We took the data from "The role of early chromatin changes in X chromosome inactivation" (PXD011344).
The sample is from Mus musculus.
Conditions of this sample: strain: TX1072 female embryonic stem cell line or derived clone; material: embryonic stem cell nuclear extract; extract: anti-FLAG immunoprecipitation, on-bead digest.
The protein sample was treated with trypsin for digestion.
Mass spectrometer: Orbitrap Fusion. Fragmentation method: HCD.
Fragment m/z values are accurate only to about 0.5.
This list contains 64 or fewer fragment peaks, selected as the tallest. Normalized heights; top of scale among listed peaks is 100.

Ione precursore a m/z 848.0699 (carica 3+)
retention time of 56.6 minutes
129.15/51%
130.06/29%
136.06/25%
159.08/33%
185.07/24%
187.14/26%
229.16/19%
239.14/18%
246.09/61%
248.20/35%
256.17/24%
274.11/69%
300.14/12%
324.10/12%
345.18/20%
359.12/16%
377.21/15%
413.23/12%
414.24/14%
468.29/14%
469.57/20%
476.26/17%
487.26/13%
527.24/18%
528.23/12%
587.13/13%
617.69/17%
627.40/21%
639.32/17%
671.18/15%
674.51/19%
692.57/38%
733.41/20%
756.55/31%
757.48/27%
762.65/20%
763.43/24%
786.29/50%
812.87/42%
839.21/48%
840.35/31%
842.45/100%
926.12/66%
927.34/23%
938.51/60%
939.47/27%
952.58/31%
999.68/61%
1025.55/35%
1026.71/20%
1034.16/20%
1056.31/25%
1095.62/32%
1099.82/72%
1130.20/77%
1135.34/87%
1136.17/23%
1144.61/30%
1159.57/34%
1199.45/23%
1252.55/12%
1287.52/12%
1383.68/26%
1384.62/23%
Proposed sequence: SWASLFHDSKPSASSPM(+15.99)AYVETK
Chance of being right: 0.80
Other contenders: SWASLFHDSKP(+15.99)SASSPMAYVETK (confidence 0.15)
The doubt is over which residue is modified.
Protein match: Ubiquitin carboxyl-terminal hydrolase 10 (Usp10, P52479); Precursor neutral mass: 2541.188 Da
Annotation, taking the likeliest candidate: {"y(1)-H2O": 129.15, "Imm-Y": 136.06, "Imm-W": 159.08, "a(2)": 246.09, "y(2)": 248.20, "b(2)-H2O": 256.17, "b(2)": 274.11, "b(3)": 345.18, "y(3)-H2O": 359.12, "y(3)": 377.21, "b(4)-H2O": 414.24, "y(4)": 476.26, "b(5)-H2O": 527.24, "y(17) 3+": 617.69, "y(5)": 639.32, "y(13) 2+": 692.57, "y(20) 3+": 733.41, "y(14) 2+": 756.55, "precursor-H2O 3+": 842.45, "y(17) 2+": 926.12, "b(18) 2+": 952.58, "y(18) 2+": 999.68, "b(19) 2+": 1034.16, "y(19) 2+": 1056.31, "y(20) 2+": 1099.82, "y(21) 2+": 1135.34, "b(10)": 1159.57, "y(11)": 1199.45, "y(13)": 1383.68, "y(13) M+1": 1384.62}